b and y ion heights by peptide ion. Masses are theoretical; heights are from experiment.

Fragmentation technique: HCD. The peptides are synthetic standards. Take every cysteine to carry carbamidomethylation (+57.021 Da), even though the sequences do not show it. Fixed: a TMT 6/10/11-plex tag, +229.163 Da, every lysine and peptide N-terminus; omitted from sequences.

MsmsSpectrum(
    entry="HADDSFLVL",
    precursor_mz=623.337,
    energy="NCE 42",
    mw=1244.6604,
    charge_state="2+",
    mz=[755.352,668.320,902.421,378.180,334.664,367.229,553.293,231.170,438.266,1015.505,132.102,451.714],
    I=[1.00,0.72,0.64,0.56,0.50,0.36,0.29,0.20,0.20,0.10,0.07,0.03],
    ion=["b5","b4","b6","b5²⁺","b4²⁺","b1","b3","y2","b2","b7","y1","b6²⁺"]
)

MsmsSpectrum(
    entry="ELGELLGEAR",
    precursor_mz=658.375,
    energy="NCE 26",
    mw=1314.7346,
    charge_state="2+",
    mz=[246.156,1070.593,359.213,175.119,957.536,884.529,771.445,472.297,844.452,1141.630,941.551,432.220,545.304,529.318,787.431],
    I=[1.00,0.60,0.24,0.22,0.19,0.18,0.17,0.13,0.13,0.12,0.07,0.05,0.04,0.03,0.02],
    ion=["y2","b8","b1","y1","y9","b6","b5","b2","y8","b9","b7","y4","y5","b3","y7"]
)

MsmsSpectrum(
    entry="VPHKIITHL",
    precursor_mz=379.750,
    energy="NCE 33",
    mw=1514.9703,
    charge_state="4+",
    mz=[329.239,307.541,282.179,345.236,426.291,269.161,460.808,370.208,517.350,132.102,477.321,573.892,382.930,624.416,483.293,596.377,416.613,545.850,396.587,462.299,563.350,364.236],
    I=[1.00,0.60,0.39,0.28,0.28,0.27,0.25,0.14,0.13,0.11,0.10,0.10,0.06,0.06,0.05,0.05,0.04,0.04,0.02,0.02,0.02,0.01],
    ion=["b1","b4³⁺","b3²⁺","b5³⁺","b2","y2","b4²⁺","y3","b5²⁺","y1","y6²⁺","b6²⁺","b6³⁺","b7²⁺","y4","y5","b7³⁺","y7²⁺","y8³⁺","b8³⁺","b3","y7³⁺"]
)

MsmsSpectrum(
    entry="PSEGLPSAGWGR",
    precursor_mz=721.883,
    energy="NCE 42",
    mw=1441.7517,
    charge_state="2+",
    mz=[175.119,600.319,713.403,730.363,900.469,543.298,414.255,232.140,475.241,1025.547,546.278,897.488,418.220,1116.543,968.525,1029.511,633.310,843.447,327.223,810.456,365.685],
    I=[1.00,0.85,0.76,0.48,0.41,0.38,0.30,0.26,0.20,0.18,0.16,0.12,0.11,0.11,0.08,0.08,0.06,0.06,0.04,0.03,0.01],
    ion=["y1","b4","b5","y7","y9","b3","b2","y2","y4","b9","y5","b7","y3","y11","b8","y10","y6","y8","b1","b6","y7²⁺"]
)

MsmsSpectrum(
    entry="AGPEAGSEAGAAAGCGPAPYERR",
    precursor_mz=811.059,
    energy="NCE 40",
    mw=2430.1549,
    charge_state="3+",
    mz=[928.457,175.119,712.383,584.324,358.229,655.361,301.207,1056.516,799.415,331.220,752.360,1037.474,924.426,1233.579,1127.553,1198.590,1065.985,888.908],
    I=[1.00,0.93,0.80,0.78,0.63,0.59,0.49,0.47,0.46,0.45,0.39,0.30,0.29,0.27,0.26,0.24,0.23,0.18],
    ion=["b8","y1","b6","b4","b2","b5","b1","b10","b7","y2","y15²⁺","y21²⁺","y19²⁺","y11","b11","b12","y22²⁺","y18²⁺"]
)